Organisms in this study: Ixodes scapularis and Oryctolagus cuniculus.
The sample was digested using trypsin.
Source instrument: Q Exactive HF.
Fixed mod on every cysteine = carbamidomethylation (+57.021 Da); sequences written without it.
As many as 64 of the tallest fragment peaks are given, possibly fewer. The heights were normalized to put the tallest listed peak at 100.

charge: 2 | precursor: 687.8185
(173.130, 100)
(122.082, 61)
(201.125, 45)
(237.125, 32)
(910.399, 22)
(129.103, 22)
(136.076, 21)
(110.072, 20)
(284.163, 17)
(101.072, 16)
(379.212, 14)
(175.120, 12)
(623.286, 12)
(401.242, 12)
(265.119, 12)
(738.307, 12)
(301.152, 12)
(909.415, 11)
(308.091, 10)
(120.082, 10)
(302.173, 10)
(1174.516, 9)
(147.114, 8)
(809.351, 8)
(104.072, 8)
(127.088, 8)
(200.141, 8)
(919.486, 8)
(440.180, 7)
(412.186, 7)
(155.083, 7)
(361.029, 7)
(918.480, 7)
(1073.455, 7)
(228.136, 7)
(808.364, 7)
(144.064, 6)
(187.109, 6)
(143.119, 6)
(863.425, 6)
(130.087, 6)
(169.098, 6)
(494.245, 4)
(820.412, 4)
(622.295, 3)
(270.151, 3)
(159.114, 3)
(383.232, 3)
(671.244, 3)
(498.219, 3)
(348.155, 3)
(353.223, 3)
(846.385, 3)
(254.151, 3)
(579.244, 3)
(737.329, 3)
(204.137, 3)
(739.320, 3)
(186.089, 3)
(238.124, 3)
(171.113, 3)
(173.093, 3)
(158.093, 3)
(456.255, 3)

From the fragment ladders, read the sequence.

With a charge of 2+, the precursor at m/z 687.8185 amounts to 1373.622 Da as a neutral molecule.

y ions, from the C-terminus, starting at water plus a proton (19.018):
y1 175.120: +156.102 = R
y3 379.212: +204.092 = a gap consistent with F + G
y4 494.245: +115.033 = a gap consistent with D
y5 623.286: +129.041 = E
y6 738.307: +115.021 = D
y7 809.351: +71.044 = A
y8 910.399: +101.048 = T
y9 1073.455: +163.056 = Y
y10 1174.516: +101.061 = T
Step from the final y ion to the whole peptide (MH+): 200.11 = a gap consistent with L/I + S, or T + V

For the b series, read from the N-terminus and start from a proton (1.007):
b2 201.125: +200.118 = a gap consistent with L/I + S, or T + V
b3 302.173: +101.048 = T

Result: <200.118>TYTADE<115.033><204.092>R, incomplete where a mass is shown.

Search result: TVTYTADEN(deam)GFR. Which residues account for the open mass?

- TV: calculated 200.116, observed 200.118
- N(deam): calculated 115.027, observed 115.033
- GF: calculated 204.090, observed 204.092
Calculated mass 1373.610 Da; observed 1373.622 Da.

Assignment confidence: 0.99
Ions assigned:
  175.12 y1
  379.21 y3
  494.25 y4
  623.29 y5
  738.31 y6
  809.35 y7
  910.40 y8
  1073.46 y9
  1174.52 y10
  201.13 b2
  302.17 b3
  158.09 y1-NH3
  579.24 y10-NH3++
  284.16 b3-H2O
  173.13 a2
  155.08 int. TA-H2O
  173.09 int. TA
  237.13 int. TY-CO
  265.12 int. TY
  120.08 Imm-F
  136.08 Imm-Y